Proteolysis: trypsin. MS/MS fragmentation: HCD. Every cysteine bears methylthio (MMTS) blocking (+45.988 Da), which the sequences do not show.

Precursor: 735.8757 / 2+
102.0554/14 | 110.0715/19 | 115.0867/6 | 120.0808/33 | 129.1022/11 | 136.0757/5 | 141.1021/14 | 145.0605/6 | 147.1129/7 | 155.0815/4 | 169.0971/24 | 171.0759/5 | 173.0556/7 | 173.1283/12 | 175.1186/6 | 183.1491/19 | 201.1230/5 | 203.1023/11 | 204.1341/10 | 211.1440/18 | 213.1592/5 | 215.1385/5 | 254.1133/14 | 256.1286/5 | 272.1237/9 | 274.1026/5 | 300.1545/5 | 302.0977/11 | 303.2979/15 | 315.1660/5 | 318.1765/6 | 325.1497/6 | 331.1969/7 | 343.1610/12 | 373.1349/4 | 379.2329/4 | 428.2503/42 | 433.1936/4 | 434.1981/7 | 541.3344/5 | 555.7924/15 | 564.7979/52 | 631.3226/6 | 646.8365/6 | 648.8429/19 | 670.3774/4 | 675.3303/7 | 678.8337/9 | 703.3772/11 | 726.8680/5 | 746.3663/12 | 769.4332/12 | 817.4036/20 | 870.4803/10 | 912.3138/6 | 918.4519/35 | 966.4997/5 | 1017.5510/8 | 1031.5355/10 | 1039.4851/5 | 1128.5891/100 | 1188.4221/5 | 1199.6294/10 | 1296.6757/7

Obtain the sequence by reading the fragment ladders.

The uncharged mass of the precursor at m/z 735.8757 (2+) is 1469.737 Da.

From a start of water plus a proton (19.018), the y ions read from the C-terminal end:
y1 175.1186: +156.1008 = R
y ion 675.3303: +500.2117 = residues left unassigned
y ion 746.3663: +71.0360 = A
y ion 817.4036: +71.0373 = A
y ion 918.4519: +101.0483 = T
y ion 1031.5355: +113.0836 = L/I
y ion 1128.5891: +97.0536 = P
y ion 1199.6294: +71.0403 = A
y ion 1296.6757: +97.0463 = P
Difference between MH+ and the last y ion: 174.07 = possibly S + S

b-ion ladder, read starting at the N-terminus, from a single proton (1.007):
b ion 272.1237: +271.1164 = maybe D + R; order not shown
b ion 343.1610: +71.0373 = A

Putting the steps together: {174.07}PAPLTAA{500.2117}R. This is not a full sequence. Read L as L or I.

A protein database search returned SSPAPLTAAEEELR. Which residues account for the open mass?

174.07: SS, 174.064 by calculation
500.2117: EEEL, 500.212 by calculation
The whole peptide comes to 1469.736 Da, against 1469.737 measured.

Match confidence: 99%
Ion assignments: 102.0554: imm. E | 141.1021: int PA-CO | 169.0971: int PA | 175.1186: y1 | 183.1491: int PL-CO | 211.1440: int PL | 215.1385: int LT | 254.1133: b3-H2O | 256.1286: int SPA | 272.1237: b3 | 315.1660: a4 | 325.1497: b4-H2O | 343.1610: b4 | 379.2329: int PAPL | 555.7924: y10-H2O^2+ | 564.7979: y10^2+ | 648.8429: y12^2+ | 675.3303: y5 | 726.8680: precursor-H2O^2+ | 746.3663: y6 | 817.4036: y7 | 918.4519: y8 | 1031.5355: y9 | 1128.5891: y10 | 1199.6294: y11 | 1296.6757: y12